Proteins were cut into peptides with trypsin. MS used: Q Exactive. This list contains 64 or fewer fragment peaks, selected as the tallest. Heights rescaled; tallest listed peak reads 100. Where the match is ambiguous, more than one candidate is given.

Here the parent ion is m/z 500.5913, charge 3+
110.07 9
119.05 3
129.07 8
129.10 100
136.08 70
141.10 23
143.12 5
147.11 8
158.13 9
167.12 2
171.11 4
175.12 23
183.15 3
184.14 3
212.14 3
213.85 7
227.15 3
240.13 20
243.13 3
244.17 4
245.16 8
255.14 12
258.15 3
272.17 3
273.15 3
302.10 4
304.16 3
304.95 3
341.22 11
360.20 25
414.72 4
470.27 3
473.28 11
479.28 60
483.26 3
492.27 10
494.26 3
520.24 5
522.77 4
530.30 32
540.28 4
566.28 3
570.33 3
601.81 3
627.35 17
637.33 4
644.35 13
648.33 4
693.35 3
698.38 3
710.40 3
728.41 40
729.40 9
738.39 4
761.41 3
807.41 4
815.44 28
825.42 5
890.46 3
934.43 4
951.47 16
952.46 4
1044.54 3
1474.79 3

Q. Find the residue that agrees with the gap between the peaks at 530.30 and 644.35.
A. Observed 114.05, residue mass 114.04, matched to asparagine (N).

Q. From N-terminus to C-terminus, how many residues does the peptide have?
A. Residues: 13.

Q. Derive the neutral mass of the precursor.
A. Using (m/z − 1.00728) × 3, the mass is 1498.752 Da.

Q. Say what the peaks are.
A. {"136.08": "imm Y", "175.12": "y(1)", "255.14": "internal KGS-18", "273.15": "internal KGS", "360.20": "y(3)", "473.28": "y(4)", "530.30": "y(5)", "540.28": "y(10)^2", "644.35": "y(6)", "693.35": "b(6)", "807.41": "y(7)", "934.43": "y(9)-17", "951.47": "y(9)", "952.46": "b(8)-18"}

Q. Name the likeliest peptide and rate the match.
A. YKEKGSYNGLNAR
Confidence in the match: 99%

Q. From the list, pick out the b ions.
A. b6.

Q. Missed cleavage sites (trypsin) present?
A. It contains 2, located after K2 and K4.

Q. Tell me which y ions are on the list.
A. y1, y3, y4, y5, y6, y7, y9 and y10.

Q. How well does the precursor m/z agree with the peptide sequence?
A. Referenced to the computed m/z of 500.5916, the error is -0.5 ppm.